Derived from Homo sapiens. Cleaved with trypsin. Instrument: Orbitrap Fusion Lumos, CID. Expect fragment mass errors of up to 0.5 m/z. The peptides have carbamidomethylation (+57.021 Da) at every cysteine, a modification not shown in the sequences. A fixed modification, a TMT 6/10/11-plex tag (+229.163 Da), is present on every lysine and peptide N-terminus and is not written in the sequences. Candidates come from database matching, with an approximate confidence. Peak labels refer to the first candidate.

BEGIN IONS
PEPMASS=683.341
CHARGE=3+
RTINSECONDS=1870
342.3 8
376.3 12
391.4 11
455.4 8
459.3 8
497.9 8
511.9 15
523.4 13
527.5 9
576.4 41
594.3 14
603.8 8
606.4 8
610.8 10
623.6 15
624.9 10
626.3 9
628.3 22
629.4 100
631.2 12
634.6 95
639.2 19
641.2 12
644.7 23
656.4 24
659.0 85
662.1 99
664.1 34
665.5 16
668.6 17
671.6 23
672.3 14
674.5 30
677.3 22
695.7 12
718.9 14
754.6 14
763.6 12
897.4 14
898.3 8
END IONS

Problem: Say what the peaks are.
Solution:
376.3 y1 +K
523.4 y2 +M(+15.99)
594.3 y3 +A
897.4 y6 +SDT
634.6 y10++
391.4 b4++
455.4 b6++ +AG
511.9 b7++ +L
576.4 b8++ +E
763.6 b12++
342.3 b4-H3PO4++
527.5 b8-H3PO4++
628.3 b10-H3PO4++
718.9 b11-H2O++
898.3 y6 M+1

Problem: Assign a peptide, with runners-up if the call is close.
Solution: LRS(+79.97)DAGLESDTAM(+15.99)K, 0.99

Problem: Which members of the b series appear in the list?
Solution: b4, b6, b7, b8 and b12.

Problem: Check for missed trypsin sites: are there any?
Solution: Uncut after R2; total 1.

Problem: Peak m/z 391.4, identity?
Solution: Assignment for m/z 391.4: b4++, i.e. the first 4 residues (LRSD), charge 2+.

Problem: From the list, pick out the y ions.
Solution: y1, y2, y3, y6 and y10.